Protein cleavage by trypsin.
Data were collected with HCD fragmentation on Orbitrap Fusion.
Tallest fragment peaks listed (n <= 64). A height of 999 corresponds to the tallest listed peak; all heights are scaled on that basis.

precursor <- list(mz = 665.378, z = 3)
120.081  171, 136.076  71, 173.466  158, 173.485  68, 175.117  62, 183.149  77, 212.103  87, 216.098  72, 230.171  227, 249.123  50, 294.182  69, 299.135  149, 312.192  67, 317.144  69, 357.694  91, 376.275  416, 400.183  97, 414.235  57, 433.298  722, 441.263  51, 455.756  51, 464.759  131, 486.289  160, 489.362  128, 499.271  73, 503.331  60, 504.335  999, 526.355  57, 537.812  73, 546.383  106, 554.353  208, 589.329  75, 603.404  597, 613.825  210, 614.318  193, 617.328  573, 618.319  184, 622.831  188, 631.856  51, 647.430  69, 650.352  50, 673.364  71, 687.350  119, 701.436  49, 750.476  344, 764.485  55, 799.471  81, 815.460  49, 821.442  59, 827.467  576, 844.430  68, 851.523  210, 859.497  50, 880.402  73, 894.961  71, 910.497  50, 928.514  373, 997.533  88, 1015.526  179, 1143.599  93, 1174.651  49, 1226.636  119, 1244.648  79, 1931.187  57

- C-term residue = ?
  That is lysine (K).

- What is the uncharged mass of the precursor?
  1993.112 Da; that is (m/z − 1.00728) times 3.

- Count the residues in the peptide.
  It contains 14 residues.

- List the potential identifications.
  (+229.16)-QQMPITSQTFVAGK(+229.16) 0.99

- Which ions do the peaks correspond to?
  [(120.081, "imm F"), (216.098, "int. SQ"), (230.171, "whole tag"), (249.123, "int. TF"), (294.182, "int. PIT-18"), (299.135, "int. TSQ-18"), (312.192, "int. PIT"), (317.144, "int. TSQ"), (376.275, "y1"), (433.298, "y2"), (486.289, "b2"), (504.335, "y3"), (589.329, "a3"), (603.404, "y4"), (617.328, "b3"), (750.476, "y5"), (799.471, "a5"), (827.467, "b5"), (851.523, "y6"), (910.497, "b6-18"), (928.514, "b6"), (997.533, "b7-18"), (1143.599, "b8"), (1226.636, "b9-18"), (1244.648, "b9")]

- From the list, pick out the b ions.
  b2, b3, b5, b6, b8 and b9.

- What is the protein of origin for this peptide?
  FAS1 domain-containing protein (CHLRE_09g394200v5, A0A2K3DDA0), residues 1212 to 1225; the same sequence is also encoded elsewhere (other genes: 1).